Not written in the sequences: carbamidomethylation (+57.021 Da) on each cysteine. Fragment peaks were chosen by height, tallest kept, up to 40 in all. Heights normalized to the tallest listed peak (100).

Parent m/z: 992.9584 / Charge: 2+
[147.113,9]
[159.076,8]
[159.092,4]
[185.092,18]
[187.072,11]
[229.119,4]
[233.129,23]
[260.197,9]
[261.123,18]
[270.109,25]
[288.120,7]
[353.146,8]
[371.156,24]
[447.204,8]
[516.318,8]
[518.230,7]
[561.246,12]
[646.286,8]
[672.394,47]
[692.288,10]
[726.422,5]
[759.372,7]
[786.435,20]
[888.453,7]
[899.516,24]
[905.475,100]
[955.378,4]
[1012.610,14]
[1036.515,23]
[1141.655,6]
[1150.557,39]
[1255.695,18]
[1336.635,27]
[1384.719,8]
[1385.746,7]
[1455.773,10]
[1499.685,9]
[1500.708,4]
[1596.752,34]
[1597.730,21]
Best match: DATTPYWNMPYEQQLK
Reliability: very strong
Other candidates: nothing close
Molecular formula: C90H129N21O28S; Calculated mass: 1983.9037 Da; Error: -0.7 ppm; Explained intensity: 64%; Bonds covered: 10 of 15; Neutral mass: 1983.902 Da
Annotation: y1 (147.113), y2 (260.197), y4 (516.318), y7 (905.475), y8 (1036.515), y9 (1150.557), y10 (1336.635), y12 (1596.752), b2 (187.072), b3 (288.120), y7-NH3 (888.453), b3-H2O (270.109), b4-H2O (371.156), a2 (159.076), PY-CO internal (233.129), PY internal (261.123), PYW internal (447.204), PYWN internal (561.246), PYEQQ internal (646.286), PYWNM internal (692.288), PYEQQL internal (759.372), imm W (159.092)

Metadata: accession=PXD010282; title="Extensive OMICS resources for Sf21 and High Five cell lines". The study's record names Spodoptera frugiperda and Trichoplusia ni. Recorded for this sample: strain: High Five; material: cells; extract: tryptic peptides, high pH reversed-phase prefractionated; method: MaxQuant Andromeda peak list, HCD FTMS. Digestion protease: trypsin. Peaks come from MaxQuant's processed lists, in which most multiply charged fragments are given as 1+.